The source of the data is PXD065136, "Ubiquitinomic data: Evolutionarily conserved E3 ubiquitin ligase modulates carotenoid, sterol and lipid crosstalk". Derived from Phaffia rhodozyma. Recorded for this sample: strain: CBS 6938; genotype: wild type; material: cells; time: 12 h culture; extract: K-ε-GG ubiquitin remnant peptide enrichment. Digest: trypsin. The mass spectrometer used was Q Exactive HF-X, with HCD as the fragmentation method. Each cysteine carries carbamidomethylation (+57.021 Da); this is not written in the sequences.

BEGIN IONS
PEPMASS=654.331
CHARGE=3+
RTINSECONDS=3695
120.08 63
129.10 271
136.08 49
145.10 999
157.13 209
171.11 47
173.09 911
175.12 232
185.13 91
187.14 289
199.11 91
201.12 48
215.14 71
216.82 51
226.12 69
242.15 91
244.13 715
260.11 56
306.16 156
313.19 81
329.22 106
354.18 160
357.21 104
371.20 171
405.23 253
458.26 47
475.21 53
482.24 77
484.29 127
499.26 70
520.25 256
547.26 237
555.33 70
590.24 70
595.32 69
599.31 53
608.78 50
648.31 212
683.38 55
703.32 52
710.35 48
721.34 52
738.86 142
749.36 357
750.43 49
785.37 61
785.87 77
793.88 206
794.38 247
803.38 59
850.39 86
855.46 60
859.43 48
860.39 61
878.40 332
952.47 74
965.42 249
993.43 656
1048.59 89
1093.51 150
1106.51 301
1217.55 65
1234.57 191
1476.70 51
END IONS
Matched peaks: 145.10 [a2] | 157.13 [int(AI-CO)] | 173.09 [b2] | 175.12 [y1] | 185.13 [int(AI)] | 226.12 [b3-H2O] | 242.15 [int(IQ)] | 244.13 [b3] | 306.16 [y2] | 313.19 [int(AIQ)] | 329.22 [a4] | 357.21 [b4] | 371.20 [int(QK[GG])] | 405.23 [y3] | 484.29 [int(IQK[GG])] | 499.26 [int(QK[GG]Q)] | 520.25 [y4] | 555.33 [int(AIQK[GG])] | 599.31 [int(K[GG]QID)] | 608.78 [y10-H2O^2] | 648.31 [y5] | 738.86 [y11^2] | 749.36 [y6] | 793.88 [y12-H2O^2] | 794.38 [y12-NH3^2] | 855.46 [b7] | 859.43 [y13^2] | 860.39 [y7-H2O] | 878.40 [y7] | 993.43 [y8] | 1106.51 [y9] | 1217.55 [y10-NH3] | 1234.57 [y10] | 1476.70 [y11]
Top candidate: TAAIQK[GG]QIDETQDVMR
Match probability: 0.99
Mods: a diglycine remnant of ubiquitin on K6; Molecular formula: C80H137N25O30S; Monoisotopic mass: 1959.9684 Da; Share of listed intensity explained: 73%; Source protein: Synaptobrevin-like protein (A0A0F7SGA2); Residues: 36-51; Taxon: Phaffia rhodozyma; Observed mass: 1959.971 Da